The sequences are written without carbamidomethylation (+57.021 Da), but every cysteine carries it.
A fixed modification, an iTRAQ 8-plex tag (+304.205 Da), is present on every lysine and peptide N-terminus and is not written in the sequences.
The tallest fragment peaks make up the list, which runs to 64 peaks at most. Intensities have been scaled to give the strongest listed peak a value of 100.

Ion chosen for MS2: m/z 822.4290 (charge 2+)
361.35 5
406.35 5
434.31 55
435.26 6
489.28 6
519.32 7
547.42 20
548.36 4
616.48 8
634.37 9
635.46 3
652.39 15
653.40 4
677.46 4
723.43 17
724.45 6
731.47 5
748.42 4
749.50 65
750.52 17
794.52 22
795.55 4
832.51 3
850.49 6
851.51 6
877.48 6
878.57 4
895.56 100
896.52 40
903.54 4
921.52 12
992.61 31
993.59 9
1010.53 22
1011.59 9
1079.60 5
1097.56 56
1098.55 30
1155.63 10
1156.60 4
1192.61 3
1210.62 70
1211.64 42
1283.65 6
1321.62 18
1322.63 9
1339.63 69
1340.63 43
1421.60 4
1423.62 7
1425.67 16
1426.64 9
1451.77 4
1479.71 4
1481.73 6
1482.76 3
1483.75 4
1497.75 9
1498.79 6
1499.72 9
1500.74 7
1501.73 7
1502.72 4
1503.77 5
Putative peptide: ELSDTAAYQSVR
Confidence: high
PTMs: only the fixed ones; Formula: C63[13C]7H114N19[15N]O25; Monoisotopic mass: 1642.8469 Da; Bonds covered: 9 of 11; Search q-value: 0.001; Source protein: Sialate O-acetylesterase (Siae, P82450); Residues: 142-153; Neutral mass: 1642.843 Da; Residues the ladder does not order: S10-R12
Matched peaks:
361.35 y(3)
406.35 a(1)
434.31 b(1)
435.26 b(1) 13C
489.28 y(4)
519.32 a(2)
547.42 b(2)
548.36 b(2) 13C
616.48 b(3)-H2O
634.37 b(3)
652.39 y(5)
653.40 y(5) 13C
723.43 y(6)
724.45 y(6) 13C
731.47 b(4)-H2O
749.50 b(4)
750.52 b(4) 13C
794.52 y(7)
795.55 y(7) 13C
832.51 b(5)-H2O
850.49 b(5)
877.48 y(8)-H2O
895.56 y(8)
896.52 y(8) 13C
903.54 b(6)-H2O
921.52 b(6)
992.61 b(7)
993.59 b(7) 13C
1010.53 y(9)
1011.59 y(9) 13C
1079.60 y(10)-H2O
1097.56 y(10)
1098.55 y(10) 13C
1155.63 b(8)
1156.60 b(8) 13C
1192.61 y(11)-H2O
1210.62 y(11)
1211.64 y(11) 13C
1283.65 b(9)
1451.77 b(11)-H2O

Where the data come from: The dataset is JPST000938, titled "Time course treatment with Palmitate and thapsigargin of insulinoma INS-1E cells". Biological source: Rattus rattus. Sample details: material: INS-1E insulinoma cells; strain: INS-1E. enzyme=trypsin. Data were collected with CID fragmentation on LTQ Orbitrap Velos. The fragment scans are low resolution (about ±0.5 m/z).